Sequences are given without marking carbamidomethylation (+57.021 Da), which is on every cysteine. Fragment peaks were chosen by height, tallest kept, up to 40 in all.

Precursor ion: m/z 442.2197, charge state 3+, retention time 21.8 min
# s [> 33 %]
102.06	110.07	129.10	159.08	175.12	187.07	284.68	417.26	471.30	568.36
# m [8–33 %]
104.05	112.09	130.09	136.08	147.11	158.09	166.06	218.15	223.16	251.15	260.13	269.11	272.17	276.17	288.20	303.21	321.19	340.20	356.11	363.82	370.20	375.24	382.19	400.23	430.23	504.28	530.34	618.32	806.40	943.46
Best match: MHIHSTNEVTR, 99%
PTMs: none; Elemental formula: C54H89N19O18S; Calculated monoisotopic mass: 1323.6354 Da; Error: +1.4 ppm; Precursor neutral mass: 1323.637 Da; Order taken from the database: M1-H2, S5-T6
Ion assignments:
y_1 +R: 175.12
y_2 +T: 276.17
y_3 +V: 375.24
y_4 +E: 504.28
y_5 +N: 618.32
y_7 +ST: 806.40
y_8 +H: 943.46
b_2 +MH: 269.11
b_3 +I: 382.19
b_4^2+ +H: 260.13
y_1-17: 158.09
imm. E: 102.06
imm. M: 104.05
imm. H: 110.07
imm. R-17: 112.09

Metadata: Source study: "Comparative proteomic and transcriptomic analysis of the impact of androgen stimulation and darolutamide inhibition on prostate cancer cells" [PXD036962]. Organism: Homo sapiens. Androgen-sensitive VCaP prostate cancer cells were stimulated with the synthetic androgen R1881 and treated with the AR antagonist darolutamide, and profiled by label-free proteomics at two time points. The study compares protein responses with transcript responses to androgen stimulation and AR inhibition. Experimental condition: strain: VCaP; material: prostate cancer cell line. Digestion protease: trypsin. MS2 spectra: HCD, acquired on Q Exactive Plus.